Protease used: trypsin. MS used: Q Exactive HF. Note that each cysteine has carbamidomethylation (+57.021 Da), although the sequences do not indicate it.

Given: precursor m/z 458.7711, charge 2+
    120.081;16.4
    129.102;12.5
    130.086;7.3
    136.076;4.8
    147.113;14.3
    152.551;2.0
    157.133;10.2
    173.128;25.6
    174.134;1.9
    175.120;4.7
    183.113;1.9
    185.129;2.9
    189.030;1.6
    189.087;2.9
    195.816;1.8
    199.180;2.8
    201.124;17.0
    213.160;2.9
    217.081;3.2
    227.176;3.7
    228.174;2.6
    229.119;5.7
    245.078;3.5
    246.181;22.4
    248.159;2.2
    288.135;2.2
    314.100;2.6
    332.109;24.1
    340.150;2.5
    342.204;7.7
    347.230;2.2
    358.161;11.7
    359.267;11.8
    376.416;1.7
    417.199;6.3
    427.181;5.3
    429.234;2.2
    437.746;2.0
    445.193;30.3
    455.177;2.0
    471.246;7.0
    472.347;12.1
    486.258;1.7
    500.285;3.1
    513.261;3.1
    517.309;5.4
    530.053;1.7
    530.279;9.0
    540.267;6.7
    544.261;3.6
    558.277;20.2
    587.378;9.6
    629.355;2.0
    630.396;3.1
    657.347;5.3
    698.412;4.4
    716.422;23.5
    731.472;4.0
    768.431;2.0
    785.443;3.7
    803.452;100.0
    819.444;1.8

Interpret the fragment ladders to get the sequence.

Taking the precursor at m/z 458.7711 with its charge of 2+, we get a neutral mass of 915.528 Da.

y series, C-terminal residue first, counted from water plus a proton (19.018):
y1 147.113: +128.095 = K
y2 246.181: +99.068 = V
y3 359.267: +113.086 = L/I
y4 472.347: +113.080 = L/I
y5 587.378: +115.031 = D
y6 716.422: +129.044 = E
y7 803.452: +87.030 = S
Subtracting the last y ion from MH+: 113.08 = L/I

The b series goes from the N-terminus, and its starting value is a proton (1.007):
b2 201.124: +200.117 = perhaps L/I + S, or T + V (order unknown)
b4 445.193: +244.069 = perhaps D + E, or M(+15.99) + P (order unknown)
b5 558.277: +113.084 = L/I
MH+ - H2O - last b ion: 340.25 = an unresolved gap

Peptide: ISEDLLVK | calculated mass: 915.528 Da. The mass differences alone cannot distinguish L from I.

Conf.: 0.99
Assigned peaks:
147.113  y1 +K
246.181  y2 +V
359.267  y3 +L
472.347  y4 +L
587.378  y5 +D
716.422  y6 +E
803.452  y7 +S
201.124  b2 +IS
445.193  b4 +ED
558.277  b5 +L
129.102  y1-H2O
130.086  y1-NH3
698.412  y6-H2O
785.443  y7-H2O
183.113  b2-H2O
427.181  b4-H2O
540.267  b5-H2O
173.128  a2
417.199  a4
530.279  a5
189.087  int SE-CO
199.180  int LL-CO
213.160  int LV
217.081  int SE
227.176  int LL
229.119  int DL
245.078  int ED
314.100  int SED-H2O
332.109  int SED
340.150  int EDL-H2O
342.204  int DLL
358.161  int EDL
471.246  int EDLL
174.134  a2 iso1